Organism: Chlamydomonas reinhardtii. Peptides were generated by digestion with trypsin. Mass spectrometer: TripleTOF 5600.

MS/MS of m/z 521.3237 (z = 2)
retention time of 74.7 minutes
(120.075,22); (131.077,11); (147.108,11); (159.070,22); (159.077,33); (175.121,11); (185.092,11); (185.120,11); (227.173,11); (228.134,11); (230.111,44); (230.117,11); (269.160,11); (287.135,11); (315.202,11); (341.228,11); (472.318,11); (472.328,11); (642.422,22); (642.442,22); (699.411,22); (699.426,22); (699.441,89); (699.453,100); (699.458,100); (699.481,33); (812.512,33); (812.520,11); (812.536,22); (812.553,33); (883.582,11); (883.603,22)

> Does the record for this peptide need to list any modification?
No, there is none to report.

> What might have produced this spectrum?
SAALGGLLLAR, 99%

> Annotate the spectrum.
{"b2": 159.077, "y1": 175.121, "internal-LGG": 228.134, "b3": 230.111, "y3-H2O": 341.228, "y4": 472.328, "y6": 642.422, "y7": 699.453, "y8": 812.536, "y9": 883.582}

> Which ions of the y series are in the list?
y1, y4, y6, y7, y8 and y9.

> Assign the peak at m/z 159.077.
The peak at m/z 159.077 is b2: the first 2 residues (SA), charge 1+.

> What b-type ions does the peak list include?
b2 and b3.

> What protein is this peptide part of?
Uncharacterized protein (CHLRE_07g349200v5, A0A2K3DL49), residues 113 to 123.